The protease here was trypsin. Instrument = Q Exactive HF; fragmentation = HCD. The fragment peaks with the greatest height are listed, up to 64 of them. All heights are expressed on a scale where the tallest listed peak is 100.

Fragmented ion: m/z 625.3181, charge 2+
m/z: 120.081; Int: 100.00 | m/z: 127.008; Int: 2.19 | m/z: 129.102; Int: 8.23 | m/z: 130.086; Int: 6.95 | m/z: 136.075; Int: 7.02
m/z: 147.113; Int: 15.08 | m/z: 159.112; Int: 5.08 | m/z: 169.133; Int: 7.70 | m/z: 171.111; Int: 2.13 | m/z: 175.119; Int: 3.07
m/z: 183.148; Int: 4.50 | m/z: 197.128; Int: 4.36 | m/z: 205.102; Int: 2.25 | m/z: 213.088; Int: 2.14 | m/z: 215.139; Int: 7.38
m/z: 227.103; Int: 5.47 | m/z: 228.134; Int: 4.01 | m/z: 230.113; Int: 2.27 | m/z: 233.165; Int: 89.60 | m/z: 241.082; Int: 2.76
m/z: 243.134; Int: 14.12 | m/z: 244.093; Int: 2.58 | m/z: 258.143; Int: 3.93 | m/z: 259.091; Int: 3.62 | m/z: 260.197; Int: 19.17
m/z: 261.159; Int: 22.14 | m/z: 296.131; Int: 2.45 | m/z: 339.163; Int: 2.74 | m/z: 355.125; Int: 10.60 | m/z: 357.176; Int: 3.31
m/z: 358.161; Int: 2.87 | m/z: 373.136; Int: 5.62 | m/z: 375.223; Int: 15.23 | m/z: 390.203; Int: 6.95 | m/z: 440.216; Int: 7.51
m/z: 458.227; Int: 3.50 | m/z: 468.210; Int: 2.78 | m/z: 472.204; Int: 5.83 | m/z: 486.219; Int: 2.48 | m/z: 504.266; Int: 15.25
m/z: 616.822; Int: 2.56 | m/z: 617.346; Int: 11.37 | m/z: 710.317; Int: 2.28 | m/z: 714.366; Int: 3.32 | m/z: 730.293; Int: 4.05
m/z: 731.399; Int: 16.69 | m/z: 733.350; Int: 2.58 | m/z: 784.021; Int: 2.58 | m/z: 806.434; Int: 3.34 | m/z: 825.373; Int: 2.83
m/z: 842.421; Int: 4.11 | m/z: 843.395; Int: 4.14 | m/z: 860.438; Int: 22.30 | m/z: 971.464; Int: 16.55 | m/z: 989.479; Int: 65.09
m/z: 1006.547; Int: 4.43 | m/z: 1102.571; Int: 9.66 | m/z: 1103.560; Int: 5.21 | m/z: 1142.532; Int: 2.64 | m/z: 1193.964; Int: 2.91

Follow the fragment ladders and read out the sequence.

The precursor, m/z 625.3181 with charge state 2+, has neutral mass 1248.622 Da.

y series, C-terminal residue first, counted from water plus a proton (19.018):
y1 147.113: +128.095 = K
y2 260.197: +113.084 = L/I
y3 375.223: +115.026 = D
y4 504.266: +129.043 = E
y5 617.346: +113.080 = L/I
y6 731.399: +114.053 = N
y7 860.438: +129.039 = E
y8 989.479: +129.041 = E
y9 1102.571: +113.092 = L/I
What remains between the final y ion and the whole peptide (MH+)? 147.06 = F

From a start of one proton (1.007), the b ions read from the N-terminal end:
b2 261.159: +260.152 = possibly F + L/I (order not shown)
b3 390.203: +129.044 = E

Peptide matched to the spectrum: FLEENLEDLK, computed mass 1248.624 Da. Note that the steps do not separate L from I.

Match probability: 99%
Marked peaks: 120.081 [Imm-F], 129.102 [y1-H2O], 130.086 [y1-NH3], 147.113 [y1], 215.139 [int(LE-CO)], 228.134 [int(NL)], 233.165 [a2], 241.082 [int(EE-H2O)], 243.134 [int(LE)], 244.093 [int(EN)], 259.091 [int(EE)], 260.197 [y2], 261.159 [b2], 355.125 [int(EEN-H2O)], 357.176 [int(ENL)], 358.161 [int(LED)], 373.136 [int(EEN)], 375.223 [y3], 390.203 [b3], 472.204 [int(NLED)], 486.219 [int(LEEN)], 504.266 [y4], 617.346 [y5], 714.366 [y6-NH3], 731.399 [y6], 842.421 [y7-H2O], 860.438 [y7], 971.464 [y8-H2O], 989.479 [y8], 1102.571 [y9]